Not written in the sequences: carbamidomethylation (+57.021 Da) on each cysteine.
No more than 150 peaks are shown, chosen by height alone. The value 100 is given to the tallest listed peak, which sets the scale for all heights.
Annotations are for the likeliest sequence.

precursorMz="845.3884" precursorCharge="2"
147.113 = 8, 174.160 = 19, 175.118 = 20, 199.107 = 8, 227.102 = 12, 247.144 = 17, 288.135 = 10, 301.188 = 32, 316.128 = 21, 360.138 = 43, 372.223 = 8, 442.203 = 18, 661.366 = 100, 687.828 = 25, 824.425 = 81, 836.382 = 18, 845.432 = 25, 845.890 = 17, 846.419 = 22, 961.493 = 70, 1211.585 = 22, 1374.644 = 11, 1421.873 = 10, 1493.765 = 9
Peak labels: 661.37 (y5) | 824.43 (y6) | 961.49 (y7) | 687.83 (y10++) | 1211.59 (y9) | 316.13 (b2) | 175.12 (y1) | 836.38 (parent-H2O++) | 227.10 (internal-PE) | 1374.64 (y10) | 288.14 (a2) | 199.11 (internal-PE-CO)
Plausible peptides:
* EWYSYHYPELFR - 99%
Mods: none
Monoisotopic mass: 1688.7623 Da
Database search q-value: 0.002
From protein: Nucleolar protein 56 (nol-56, Q21276)
Measured neutral mass: 1688.762 Da
Residues whose order the peaks leave open: E1-W2, S4-Y5, P8-F11

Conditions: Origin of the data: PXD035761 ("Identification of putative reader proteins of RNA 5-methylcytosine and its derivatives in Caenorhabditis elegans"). The specimen is from Caenorhabditis elegans. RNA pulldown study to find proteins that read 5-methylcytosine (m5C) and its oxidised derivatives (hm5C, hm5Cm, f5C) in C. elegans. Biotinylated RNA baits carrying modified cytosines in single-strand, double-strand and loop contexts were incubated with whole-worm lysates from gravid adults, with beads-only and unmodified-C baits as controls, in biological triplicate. Sample details: material: whole worm lysate, RNA bait pulldown; time: gravid adult; medium: NGM plates with E. coli HB101. Protease for the digest: trypsin. MS/MS acquired on Q Exactive. Processing: isotope clusters collapsed and converted to charge 1; other peaks left as measured.